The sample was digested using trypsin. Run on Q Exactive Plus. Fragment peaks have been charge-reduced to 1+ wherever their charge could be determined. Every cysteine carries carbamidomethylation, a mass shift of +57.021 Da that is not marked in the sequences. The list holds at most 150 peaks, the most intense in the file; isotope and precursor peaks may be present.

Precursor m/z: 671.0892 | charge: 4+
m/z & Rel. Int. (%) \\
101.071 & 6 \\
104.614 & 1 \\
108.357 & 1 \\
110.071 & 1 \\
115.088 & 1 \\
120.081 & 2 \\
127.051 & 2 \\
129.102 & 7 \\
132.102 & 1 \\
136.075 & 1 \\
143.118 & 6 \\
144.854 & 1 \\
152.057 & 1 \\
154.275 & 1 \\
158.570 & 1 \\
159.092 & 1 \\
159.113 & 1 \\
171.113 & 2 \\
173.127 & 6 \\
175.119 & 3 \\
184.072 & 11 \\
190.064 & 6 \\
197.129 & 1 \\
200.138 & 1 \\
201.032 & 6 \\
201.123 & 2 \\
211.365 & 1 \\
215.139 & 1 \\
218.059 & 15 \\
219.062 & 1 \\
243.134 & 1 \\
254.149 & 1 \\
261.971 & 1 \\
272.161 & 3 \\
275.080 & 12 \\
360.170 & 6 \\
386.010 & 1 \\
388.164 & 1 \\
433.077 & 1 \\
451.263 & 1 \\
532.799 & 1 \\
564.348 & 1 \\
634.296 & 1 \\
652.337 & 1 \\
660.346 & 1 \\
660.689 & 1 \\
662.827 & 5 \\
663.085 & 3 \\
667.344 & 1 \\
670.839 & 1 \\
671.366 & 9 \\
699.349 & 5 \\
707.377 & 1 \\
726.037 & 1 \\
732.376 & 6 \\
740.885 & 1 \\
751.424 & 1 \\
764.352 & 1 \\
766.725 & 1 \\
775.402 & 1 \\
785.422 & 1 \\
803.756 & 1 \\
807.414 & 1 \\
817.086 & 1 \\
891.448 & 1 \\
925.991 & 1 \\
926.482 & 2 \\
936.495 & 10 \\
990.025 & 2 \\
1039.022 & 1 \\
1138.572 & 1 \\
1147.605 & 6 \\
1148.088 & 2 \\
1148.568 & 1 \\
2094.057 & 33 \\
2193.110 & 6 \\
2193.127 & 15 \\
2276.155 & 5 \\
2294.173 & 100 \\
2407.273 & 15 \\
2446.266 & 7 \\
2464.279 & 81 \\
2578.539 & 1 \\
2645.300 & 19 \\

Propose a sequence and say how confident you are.
GCGITVDQAERLTTDKGEWLLYR, probability 99%

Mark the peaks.
2294.173: y19 | 2464.279: y21 | 2094.057: y17 | 2193.127: y18 | 2407.273: y20 | 218.059: b2 | 275.080: b3 | 936.495: y7 | 2446.266: y21-H2O | 173.127: internal TV-CO | 101.071: imm. Q | 360.170: a4 | 143.118: internal GI-CO | 190.064: a2 | 2276.155: y19-H2O | 272.161: internal GIT | 175.119: y1 | 201.123: internal TV | 171.113: internal GI | 990.025: y16++ | 451.263: y3 | 215.139: internal IT | 1039.022: y17-NH3++ | 925.991: y15++ | 388.164: b4 | 660.346: y16+++ | 532.799: y8++ | 197.129: internal IT-H2O | 564.348: y4 | 136.075: imm. Y | 219.062: b2 isotope | 254.149: internal GIT-H2O | 159.092: imm. W

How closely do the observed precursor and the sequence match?
The calculated m/z is 671.0893, so the error is -0.1 ppm.

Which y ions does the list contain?
y1, y3, y4, y7, y8, y15, y16, y17, y18, y19, y20 and y21.

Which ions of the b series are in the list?
b2, b3 and b4.

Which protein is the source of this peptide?
Glycine--tRNA ligase beta subunit (glyS, P67031), residues 97 to 119.